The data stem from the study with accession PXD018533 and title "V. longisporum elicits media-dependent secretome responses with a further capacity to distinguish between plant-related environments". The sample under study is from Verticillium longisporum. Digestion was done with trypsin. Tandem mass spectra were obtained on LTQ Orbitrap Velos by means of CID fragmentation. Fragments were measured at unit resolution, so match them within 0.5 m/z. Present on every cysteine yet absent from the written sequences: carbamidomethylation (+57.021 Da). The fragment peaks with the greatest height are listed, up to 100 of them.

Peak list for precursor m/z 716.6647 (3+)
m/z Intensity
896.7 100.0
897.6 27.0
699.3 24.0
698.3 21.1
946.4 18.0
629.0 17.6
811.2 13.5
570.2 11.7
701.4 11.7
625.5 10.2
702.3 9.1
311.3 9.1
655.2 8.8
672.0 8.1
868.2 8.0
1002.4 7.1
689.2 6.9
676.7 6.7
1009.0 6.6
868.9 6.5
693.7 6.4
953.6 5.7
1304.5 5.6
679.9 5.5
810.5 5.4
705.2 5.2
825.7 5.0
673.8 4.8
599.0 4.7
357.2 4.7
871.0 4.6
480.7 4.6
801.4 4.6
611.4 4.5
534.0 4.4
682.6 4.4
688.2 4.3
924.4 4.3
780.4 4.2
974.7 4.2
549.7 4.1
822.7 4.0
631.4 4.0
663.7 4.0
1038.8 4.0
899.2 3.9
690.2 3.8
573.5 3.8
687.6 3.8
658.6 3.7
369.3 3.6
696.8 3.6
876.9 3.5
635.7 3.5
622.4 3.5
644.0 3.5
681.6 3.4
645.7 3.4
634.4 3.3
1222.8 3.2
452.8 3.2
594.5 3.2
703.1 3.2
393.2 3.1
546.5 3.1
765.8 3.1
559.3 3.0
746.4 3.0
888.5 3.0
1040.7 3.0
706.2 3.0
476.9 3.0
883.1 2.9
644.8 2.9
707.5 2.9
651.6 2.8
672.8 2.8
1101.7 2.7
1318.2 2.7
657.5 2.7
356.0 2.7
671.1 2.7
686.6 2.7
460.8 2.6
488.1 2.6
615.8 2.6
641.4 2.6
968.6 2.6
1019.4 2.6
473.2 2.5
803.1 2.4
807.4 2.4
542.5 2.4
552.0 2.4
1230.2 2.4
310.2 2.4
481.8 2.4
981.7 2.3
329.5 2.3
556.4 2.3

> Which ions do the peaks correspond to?
y4 556.4 | y14^2+ 868.2 | y15^2+ 896.7 | y16^2+ 946.4 | b4 357.2

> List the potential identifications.
ADAVGDESYAWDALQPHFR
Probability: 99%